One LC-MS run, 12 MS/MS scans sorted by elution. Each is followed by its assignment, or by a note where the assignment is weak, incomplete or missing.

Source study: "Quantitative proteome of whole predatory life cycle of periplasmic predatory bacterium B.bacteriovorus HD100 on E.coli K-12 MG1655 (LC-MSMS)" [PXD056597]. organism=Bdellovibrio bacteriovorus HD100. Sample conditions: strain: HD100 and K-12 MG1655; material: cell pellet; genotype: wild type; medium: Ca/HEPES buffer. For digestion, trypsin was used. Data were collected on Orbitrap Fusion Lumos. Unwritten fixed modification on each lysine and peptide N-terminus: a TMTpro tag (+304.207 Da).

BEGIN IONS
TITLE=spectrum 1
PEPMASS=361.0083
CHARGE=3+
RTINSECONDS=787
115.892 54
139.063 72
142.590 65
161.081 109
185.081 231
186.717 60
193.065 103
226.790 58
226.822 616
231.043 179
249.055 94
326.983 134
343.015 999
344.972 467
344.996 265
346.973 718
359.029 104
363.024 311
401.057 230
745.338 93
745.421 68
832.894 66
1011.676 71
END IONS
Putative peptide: unidentified

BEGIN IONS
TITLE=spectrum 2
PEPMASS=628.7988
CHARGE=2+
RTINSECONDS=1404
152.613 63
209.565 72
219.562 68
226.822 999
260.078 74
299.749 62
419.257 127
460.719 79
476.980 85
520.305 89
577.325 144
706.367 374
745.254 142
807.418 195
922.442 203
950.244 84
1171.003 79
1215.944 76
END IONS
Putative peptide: NTGETDQST
Confidence in the match: very likely
Modifications: only the fixed ones; Formula: C43[13C]7H82N12[15N]2O23; Protein match: Sterol desaturase family protein (Bd1729, Q6MMA7); Location: 265-273
Fragment assignments: 706.367 = b4+; 922.442 = b6+; 807.418 = b5+; 577.325 = b3+; 419.257 = b1+; 520.305 = b2+

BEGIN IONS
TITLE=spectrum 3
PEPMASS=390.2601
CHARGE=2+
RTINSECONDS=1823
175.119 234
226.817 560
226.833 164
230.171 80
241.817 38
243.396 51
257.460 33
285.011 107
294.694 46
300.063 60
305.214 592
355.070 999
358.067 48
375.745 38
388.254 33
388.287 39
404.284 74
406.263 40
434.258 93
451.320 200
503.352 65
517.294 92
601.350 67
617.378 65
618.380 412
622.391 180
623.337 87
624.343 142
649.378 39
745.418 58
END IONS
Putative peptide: none found

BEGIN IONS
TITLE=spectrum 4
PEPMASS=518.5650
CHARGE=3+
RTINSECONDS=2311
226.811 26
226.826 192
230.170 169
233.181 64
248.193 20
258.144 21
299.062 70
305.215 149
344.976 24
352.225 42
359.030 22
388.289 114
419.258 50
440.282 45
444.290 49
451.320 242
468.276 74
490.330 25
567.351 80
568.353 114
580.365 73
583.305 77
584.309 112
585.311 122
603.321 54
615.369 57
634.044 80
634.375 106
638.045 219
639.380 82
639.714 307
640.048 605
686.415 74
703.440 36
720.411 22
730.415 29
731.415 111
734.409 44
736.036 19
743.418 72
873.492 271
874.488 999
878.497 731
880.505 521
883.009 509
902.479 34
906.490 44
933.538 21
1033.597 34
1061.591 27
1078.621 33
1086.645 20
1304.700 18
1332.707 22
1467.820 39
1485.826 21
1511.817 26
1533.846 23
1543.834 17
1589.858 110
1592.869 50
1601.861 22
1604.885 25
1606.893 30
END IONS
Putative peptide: no reliable match

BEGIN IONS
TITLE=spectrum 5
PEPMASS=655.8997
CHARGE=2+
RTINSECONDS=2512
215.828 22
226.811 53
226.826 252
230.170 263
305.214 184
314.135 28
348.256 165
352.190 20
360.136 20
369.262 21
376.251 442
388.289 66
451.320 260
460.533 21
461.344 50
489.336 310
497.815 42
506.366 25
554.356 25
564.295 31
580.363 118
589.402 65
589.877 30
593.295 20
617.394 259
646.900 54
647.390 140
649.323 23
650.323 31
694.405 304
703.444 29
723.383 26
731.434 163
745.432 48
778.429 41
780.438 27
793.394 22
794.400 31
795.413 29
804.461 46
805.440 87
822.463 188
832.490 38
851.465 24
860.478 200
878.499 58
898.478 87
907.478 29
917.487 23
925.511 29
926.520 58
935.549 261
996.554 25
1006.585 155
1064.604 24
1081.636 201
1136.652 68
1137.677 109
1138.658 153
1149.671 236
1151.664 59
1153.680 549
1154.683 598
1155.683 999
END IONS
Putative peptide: no peptide assigned

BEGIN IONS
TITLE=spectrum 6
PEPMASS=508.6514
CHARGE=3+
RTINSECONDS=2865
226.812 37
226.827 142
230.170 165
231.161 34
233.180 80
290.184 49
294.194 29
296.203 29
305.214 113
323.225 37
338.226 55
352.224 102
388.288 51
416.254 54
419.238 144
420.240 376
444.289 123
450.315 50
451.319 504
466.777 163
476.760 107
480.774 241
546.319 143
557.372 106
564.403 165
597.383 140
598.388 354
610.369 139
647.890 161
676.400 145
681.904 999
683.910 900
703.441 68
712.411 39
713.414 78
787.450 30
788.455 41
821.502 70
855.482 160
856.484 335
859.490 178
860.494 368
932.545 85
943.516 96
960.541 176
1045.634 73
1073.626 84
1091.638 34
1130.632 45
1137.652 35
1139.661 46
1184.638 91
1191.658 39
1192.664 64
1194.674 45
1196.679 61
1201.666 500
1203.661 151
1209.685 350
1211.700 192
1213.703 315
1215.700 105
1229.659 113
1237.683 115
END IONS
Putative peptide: RLEQEIK
Confidence in the match: likely
Fragment assignments: 451.319 = y1+; 480.774 = b5++; 960.541 = b5+; 564.403 = y2+; 305.214 = intact tag; 557.372 = b2-NH3+; 352.224 = b3++; 943.516 = b5-NH3+; 932.545 = a5+; 1073.626 = b6+; 1045.634 = a6+; 821.502 = y4+; 703.441 = b3+; 416.254 = b4++; 231.161 = b1++

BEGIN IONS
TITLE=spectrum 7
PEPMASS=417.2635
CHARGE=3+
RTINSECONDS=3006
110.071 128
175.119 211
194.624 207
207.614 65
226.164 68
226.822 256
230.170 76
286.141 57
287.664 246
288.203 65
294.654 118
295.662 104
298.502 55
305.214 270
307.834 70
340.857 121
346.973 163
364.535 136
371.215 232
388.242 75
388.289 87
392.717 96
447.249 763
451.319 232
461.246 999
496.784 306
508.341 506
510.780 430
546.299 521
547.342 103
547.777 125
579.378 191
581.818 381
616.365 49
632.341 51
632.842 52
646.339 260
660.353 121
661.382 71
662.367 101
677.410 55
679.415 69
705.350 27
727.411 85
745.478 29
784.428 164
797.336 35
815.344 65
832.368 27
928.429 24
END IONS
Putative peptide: no reliable match

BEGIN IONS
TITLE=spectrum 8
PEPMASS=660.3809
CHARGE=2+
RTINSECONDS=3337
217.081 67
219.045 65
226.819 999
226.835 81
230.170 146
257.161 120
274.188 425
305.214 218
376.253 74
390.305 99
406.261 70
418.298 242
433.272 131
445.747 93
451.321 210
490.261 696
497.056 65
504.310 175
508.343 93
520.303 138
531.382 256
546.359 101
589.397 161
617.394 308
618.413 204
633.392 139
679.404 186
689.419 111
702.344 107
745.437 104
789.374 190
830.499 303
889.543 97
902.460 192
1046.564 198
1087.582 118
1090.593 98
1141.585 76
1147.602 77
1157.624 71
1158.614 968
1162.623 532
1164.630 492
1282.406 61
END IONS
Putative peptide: LISPDSEVR
Confidence in the match: toss-up
Fragment assignments: 490.261 = y4+; 274.188 = y2+; 830.499 = b5+; 531.382 = b2+; 418.298 = b1+; 305.214 = intact tag; 618.413 = b3+; 1046.564 = b7+; 902.460 = y8+; 789.374 = y7+; 257.161 = y2-NH3+; 702.344 = y6+; 390.305 = a1+

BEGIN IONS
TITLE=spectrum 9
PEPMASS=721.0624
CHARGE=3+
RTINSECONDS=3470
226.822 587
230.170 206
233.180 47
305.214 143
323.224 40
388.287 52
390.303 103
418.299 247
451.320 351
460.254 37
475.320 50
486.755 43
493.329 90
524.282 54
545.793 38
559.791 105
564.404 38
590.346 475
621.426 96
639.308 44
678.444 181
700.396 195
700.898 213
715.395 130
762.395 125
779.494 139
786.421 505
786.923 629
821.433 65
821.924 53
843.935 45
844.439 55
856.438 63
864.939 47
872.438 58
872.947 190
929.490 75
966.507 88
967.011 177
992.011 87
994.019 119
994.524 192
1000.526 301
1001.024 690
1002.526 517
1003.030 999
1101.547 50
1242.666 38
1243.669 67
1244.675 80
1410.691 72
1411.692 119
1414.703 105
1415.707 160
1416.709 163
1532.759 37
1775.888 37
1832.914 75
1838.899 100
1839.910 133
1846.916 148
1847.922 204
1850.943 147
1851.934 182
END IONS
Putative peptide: not identified

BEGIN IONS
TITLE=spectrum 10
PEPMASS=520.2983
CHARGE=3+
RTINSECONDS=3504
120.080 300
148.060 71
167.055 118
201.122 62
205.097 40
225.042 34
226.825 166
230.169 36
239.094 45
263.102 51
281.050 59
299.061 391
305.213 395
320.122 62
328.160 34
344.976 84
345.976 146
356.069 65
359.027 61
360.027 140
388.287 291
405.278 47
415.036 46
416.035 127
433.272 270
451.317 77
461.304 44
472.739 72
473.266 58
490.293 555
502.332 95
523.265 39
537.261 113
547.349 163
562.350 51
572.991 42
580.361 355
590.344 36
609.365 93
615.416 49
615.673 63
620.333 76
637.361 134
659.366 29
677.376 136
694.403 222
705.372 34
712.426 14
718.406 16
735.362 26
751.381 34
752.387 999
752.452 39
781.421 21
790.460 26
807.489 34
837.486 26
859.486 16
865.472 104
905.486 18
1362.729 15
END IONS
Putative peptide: QGFDLNKE
Confidence in the match: very likely
Modifications: only the fixed ones; Formula: C57[13C]14H113N13[15N]4O21; Protein match: Cell division protein FtsZ (ftsZ, Q6MIG9); Location: 545-552
Fragment assignments: 752.387 = b4+; 490.293 = b2+; 305.213 = intact tag; 580.361 = y2+; 120.080 = imm. F; 433.272 = b1+; 694.403 = y3+; 547.349 = internal-NK; 677.376 = y3-NH3+; 637.361 = b3+; 865.472 = b5+; 609.365 = a3+; 620.333 = b3-NH3+; 148.060 = y1+; 320.122 = internal-GFD; 473.266 = b2-NH3+; 263.102 = internal-FD; 562.350 = y2-H2O+; 405.278 = a1+; 205.097 = internal-GF; 807.489 = y4+; 790.460 = y4-NH3+; 735.362 = b4-NH3+; 905.486 = y5-NH3+

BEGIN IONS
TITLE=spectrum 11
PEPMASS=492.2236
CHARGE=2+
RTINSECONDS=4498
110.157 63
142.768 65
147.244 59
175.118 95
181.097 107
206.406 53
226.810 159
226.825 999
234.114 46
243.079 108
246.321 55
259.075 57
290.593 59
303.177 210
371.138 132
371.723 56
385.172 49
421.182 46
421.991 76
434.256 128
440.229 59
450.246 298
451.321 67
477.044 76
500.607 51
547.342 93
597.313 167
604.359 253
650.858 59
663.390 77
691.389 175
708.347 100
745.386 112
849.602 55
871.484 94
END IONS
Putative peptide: unassigned

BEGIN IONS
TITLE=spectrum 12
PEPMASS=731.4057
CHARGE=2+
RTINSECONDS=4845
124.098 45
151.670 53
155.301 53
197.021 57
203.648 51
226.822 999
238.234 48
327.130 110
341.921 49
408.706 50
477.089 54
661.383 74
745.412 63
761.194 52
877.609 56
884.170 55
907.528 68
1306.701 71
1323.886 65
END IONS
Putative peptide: none found